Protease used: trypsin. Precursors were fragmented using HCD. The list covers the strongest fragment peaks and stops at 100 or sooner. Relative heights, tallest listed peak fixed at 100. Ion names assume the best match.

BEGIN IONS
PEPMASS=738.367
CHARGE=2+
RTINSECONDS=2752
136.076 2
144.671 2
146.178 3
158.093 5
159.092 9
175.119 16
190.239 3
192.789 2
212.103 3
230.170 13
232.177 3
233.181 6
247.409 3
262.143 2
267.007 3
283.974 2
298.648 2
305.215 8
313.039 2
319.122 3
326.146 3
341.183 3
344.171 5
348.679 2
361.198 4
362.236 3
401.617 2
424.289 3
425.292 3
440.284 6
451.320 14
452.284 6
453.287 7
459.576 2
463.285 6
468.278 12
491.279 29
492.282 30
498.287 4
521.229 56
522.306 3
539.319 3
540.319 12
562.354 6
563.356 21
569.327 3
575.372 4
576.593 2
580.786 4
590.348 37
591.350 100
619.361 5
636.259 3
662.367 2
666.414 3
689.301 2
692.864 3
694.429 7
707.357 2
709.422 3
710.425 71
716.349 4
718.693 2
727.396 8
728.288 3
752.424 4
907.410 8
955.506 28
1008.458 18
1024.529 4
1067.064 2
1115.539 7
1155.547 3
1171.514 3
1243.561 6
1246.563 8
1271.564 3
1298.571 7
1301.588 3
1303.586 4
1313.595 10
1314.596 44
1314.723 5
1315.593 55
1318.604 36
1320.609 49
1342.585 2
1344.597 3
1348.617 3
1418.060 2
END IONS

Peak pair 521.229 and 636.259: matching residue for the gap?
The gap amounts to 115.030; the matching residue is aspartate (D) at residue mass 115.027.

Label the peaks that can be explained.
ion	m/z
immonium Y	136.076
y1-NH3	158.093
immonium W	159.092
y1	175.119
intact tag	305.215
y2-NH3	344.171
y2	361.198
a1	440.284
b1	468.278
y3	521.229
b2	569.327
y4	636.259
b4	727.396
y7	907.410
b6	955.506
y8	1008.458
b7	1115.539

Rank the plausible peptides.
1) [+304.2071]-YTGTLDC[+57.0215]WR	99%

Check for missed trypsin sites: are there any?
None present.

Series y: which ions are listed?
y1, y2, y3, y4, y7 and y8.

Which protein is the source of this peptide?
ADP/ATP translocase 1 (Slc25a4, P48962), residues 251 to 259 (not unique: other genes encoding it, 1).